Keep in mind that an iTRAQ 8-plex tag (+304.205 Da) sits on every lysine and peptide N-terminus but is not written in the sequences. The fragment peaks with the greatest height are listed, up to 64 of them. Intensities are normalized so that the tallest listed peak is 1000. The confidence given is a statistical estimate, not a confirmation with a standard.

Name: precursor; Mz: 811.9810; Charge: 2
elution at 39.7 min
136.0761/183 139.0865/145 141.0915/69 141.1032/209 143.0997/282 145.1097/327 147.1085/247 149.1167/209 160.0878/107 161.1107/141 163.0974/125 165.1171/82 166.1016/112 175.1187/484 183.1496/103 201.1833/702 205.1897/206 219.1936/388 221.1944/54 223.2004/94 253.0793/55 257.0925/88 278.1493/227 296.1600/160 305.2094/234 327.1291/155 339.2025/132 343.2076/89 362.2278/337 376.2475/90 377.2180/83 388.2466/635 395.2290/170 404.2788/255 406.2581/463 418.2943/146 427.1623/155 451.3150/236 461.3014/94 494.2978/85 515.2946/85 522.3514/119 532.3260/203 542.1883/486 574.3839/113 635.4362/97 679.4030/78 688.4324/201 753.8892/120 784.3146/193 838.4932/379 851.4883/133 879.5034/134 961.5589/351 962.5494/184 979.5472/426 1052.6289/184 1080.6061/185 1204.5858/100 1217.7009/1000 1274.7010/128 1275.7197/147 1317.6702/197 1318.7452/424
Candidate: TPLQLSFPFLR
Assignment confidence: 0.99
Mods: only the fixed ones
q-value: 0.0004
Precursor neutral mass: 1621.947 Da
Stretches of unproven order: P2-Q4, L5-S6, P8-L10
Assignments: 175.1187 y1, 305.2094 whole tag, 339.2025 int. PLQ, 406.2581 b1, 515.2946 y4-17, 532.3260 y4, 679.4030 y5, 879.5034 y7, 1217.7009 y10, 1318.7452 b9-17

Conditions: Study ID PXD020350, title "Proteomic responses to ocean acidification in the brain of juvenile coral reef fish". In terms of species, the sample is from Acanthochromis polyacanthus. Sample conditions: material: whole brain; time: juvenile, 5 weeks old; extract: protein, tryptic peptides, SCX fractionated; mixed channels: control and elevated CO2 (short-term, long-term, inter-generational) for sensitive and tolerant parental phenotypes. Proteolysis was carried out with trypsin. Data acquired on Q Exactive HF.